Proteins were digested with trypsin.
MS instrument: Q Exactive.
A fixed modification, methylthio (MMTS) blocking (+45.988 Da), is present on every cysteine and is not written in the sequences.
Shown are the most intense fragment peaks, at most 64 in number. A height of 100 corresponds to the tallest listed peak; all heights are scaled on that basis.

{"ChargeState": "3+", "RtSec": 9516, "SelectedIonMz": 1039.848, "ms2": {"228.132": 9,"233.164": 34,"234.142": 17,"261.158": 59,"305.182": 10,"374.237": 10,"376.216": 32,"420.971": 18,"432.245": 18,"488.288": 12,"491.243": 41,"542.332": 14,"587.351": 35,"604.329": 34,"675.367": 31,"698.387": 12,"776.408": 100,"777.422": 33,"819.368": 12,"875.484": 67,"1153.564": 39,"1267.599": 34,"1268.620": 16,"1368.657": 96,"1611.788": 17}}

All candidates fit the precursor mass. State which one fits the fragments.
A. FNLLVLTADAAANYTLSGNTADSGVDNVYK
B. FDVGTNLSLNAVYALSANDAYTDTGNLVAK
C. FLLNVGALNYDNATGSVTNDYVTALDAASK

Answer: C
Matched b and y ions stand at 2 for A, 1 for B and 16 for C.

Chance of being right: 0.99
Identified fragments:
ion	m/z
y2	234.142
y3	305.182
y4	376.216
y5	491.243
y6	604.329
y7	675.367
y8	776.408
y9	875.484
y11	1153.564
y12	1267.599
y13	1368.657
y16	1611.788
b2	261.158
b3	374.237
b4	488.288
b5	587.351
b7-NH3	698.387
a2	233.164
internal LN	228.132